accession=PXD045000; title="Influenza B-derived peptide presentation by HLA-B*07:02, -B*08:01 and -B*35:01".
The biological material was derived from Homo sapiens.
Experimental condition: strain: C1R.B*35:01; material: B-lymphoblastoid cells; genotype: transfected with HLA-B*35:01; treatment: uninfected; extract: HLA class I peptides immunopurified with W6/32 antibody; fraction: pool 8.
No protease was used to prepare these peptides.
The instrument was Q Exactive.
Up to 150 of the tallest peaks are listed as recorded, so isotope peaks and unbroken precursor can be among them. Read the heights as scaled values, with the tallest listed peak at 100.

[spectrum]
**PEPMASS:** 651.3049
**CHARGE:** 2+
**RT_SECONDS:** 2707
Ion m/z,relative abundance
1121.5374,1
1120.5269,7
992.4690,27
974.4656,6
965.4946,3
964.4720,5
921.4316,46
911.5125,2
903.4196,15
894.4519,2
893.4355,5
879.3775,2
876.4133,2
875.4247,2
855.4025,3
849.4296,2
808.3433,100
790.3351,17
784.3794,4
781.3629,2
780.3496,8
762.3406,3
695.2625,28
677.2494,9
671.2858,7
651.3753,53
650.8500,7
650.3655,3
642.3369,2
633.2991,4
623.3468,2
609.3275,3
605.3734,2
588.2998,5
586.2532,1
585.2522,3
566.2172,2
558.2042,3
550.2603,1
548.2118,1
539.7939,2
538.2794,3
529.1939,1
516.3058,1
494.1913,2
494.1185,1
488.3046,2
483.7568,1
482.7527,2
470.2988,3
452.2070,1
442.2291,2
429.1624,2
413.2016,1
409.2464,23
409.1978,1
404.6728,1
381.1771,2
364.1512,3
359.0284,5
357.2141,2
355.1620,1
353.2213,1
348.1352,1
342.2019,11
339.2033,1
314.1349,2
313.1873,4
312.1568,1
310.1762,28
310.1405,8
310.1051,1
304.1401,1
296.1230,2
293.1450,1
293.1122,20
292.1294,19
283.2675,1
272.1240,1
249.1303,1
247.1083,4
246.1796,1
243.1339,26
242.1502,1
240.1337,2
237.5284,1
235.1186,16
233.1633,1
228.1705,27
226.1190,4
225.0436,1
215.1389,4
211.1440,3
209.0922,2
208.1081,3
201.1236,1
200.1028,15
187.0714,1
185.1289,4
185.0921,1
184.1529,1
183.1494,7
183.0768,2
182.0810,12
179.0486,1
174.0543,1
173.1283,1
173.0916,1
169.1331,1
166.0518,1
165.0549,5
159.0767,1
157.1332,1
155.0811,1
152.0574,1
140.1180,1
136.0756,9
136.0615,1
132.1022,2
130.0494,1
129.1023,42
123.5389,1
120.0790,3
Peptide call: HPSEDEILAQY
Conf.: confident
Modifications: none; Precursor error: +1.3 ppm; Cleavages seen: 7 of 10; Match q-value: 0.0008; From protein: Huntingtin (HTT, P42858); Location: 2731-2741; Species: Homo sapiens; Order not fixed by the main ion series: H1-P2, S3-D5
Peak assignments: Y immonium 136.0756 | int(LA-CO) 157.1332 | y1 182.0810 | int(PS) 185.0921 | int(LA) 185.1289 | int(AQ) 200.1028 | int(EI-CO) 215.1389 | b2 235.1186 | int(EI) 243.1339 | y2-H2O 292.1294 | y2-NH3 293.1122 | int(PSE-H2O) 296.1230 | b3-H2O 304.1401 | y2 310.1405 | int(LAQ) 313.1873 | int(PSE) 314.1349 | b6^2+ 348.1352 | y3-NH3 364.1512 | y3 381.1771 | b7^2+ 404.6728 | int(PSED) 429.1624 | b5-H2O 548.2118 | int(PSEDE) 558.2042 | b5 566.2172 | int(PSEDEI) 671.2858 | b6-H2O 677.2494 | b6 695.2625 | a7 780.3496 | b7-H2O 790.3351 | b7 808.3433 | a8 893.4355 | b8-H2O 903.4196 | b8 921.4316 | a9 964.4720 | b9-H2O 974.4656 | b9 992.4690 | b10 1120.5269 | b10 13C 1121.5374